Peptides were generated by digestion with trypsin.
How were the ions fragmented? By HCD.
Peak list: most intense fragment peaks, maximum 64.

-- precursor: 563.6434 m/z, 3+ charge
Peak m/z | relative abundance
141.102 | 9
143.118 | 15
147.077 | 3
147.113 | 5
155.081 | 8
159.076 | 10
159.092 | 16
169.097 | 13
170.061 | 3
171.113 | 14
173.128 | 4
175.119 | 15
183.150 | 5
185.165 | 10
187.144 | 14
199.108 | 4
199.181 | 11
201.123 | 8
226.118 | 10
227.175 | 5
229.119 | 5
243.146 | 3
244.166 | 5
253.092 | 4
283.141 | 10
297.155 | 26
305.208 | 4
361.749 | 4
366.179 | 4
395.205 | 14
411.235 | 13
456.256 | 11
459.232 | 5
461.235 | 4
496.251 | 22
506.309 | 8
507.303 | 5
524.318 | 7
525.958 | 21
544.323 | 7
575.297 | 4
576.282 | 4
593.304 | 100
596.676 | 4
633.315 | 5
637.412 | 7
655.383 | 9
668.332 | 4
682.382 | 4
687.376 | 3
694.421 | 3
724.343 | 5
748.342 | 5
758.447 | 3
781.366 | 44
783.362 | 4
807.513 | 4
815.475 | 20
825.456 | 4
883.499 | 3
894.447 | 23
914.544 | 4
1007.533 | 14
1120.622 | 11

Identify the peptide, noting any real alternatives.
#1 GTPANKLILGMPTYGR | very strong

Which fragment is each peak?
141.102 (int. PA-CO), 143.118 (int. LG-CO), 159.076 (b2+), 169.097 (int. PA), 171.113 (int. LG), 175.119 (y1+), 199.108 (int. TP), 199.181 (int. LI-CO), 227.175 (int. LI), 243.146 (int. NK), 283.141 (int. PAN), 297.155 (y5++), 395.205 (y3+), 411.235 (int. PANK), 496.251 (y4+), 524.318 (int. PANKL), 575.297 (y5-H2O+), 576.282 (y5-NH3+), 593.304 (y5+), 682.382 (b7+), 724.343 (y6+), 781.366 (y7+), 894.447 (y8+), 1007.533 (y9+), 1120.622 (y10+)

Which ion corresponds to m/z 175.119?
Ion: y1+. m/z: 175.119. Corresponds to the last residue (R), charge 1+.

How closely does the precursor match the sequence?
m/z (calc) = 563.6433; error = +0.2 ppm.